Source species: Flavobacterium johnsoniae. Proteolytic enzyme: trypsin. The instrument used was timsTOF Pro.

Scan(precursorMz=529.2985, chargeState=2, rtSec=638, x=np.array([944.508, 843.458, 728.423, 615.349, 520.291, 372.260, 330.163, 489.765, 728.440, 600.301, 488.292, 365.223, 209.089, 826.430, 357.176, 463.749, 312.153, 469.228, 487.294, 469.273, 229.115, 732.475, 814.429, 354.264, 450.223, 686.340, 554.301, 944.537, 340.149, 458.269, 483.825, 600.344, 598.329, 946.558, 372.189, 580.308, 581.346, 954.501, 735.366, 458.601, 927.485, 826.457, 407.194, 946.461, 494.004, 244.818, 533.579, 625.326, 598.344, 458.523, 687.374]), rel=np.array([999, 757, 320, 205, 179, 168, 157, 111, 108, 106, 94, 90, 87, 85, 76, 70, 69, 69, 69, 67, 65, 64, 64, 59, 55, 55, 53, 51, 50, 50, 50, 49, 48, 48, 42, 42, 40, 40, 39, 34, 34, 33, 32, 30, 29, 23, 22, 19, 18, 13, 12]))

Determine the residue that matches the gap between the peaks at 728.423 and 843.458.
The gap comes to 115.035. The residue that fits is aspartate (D), residue mass 115.027.

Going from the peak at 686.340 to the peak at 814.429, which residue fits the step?
Difference 128.089, in line with lysine (K) (residue mass 128.095).

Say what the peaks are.
mz,ion
312.153,b3-H2O
330.163,b3
357.176,int(DIQ)
372.189,int(QDK)
372.260,y3
463.749,y8-H2O^2+
469.273,y4-H2O
487.294,y4
520.291,precursor-H2O^2+
598.329,y5-NH3
615.349,y5
686.340,b6
728.423,y6
814.429,b7
826.430,y7-NH3
843.458,y7
927.485,y8-NH3
944.508,y8

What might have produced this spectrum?
LTDIQDKPK
Estimated probability: 99%

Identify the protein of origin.
Helicase HerA-like C-terminal domain-containing protein (SAMN05444388_11114, A0A1M5T770), residues 249 to 257; it is shared, with other genes numbering 1.

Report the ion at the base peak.
What appears at m/z 944.508 is y8, namely the last 8 residues (TDIQDKPK), charge 1+.